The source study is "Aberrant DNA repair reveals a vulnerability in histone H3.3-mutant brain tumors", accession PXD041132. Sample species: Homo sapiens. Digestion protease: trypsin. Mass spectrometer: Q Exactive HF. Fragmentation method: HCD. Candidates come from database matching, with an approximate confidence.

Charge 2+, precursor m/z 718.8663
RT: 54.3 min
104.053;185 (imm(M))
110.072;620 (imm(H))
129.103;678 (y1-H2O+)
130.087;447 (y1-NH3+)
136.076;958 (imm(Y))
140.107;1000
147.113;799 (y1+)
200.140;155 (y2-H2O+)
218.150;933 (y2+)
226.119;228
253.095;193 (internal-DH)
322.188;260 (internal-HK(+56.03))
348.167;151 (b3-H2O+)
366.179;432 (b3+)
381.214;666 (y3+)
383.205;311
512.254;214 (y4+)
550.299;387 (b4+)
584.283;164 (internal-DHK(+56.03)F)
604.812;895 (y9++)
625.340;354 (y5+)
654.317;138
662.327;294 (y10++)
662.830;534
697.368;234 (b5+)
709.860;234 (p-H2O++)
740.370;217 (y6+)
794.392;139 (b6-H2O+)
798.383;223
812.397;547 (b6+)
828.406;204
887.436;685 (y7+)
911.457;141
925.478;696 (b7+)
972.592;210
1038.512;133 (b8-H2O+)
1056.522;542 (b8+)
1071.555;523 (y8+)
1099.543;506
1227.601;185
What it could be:
1) LDHK(+56.03)FDLMYAK - fairly high
Chemical formula: C67H101N15O18S; Error: +0.7 ppm; Matched intensity: 78%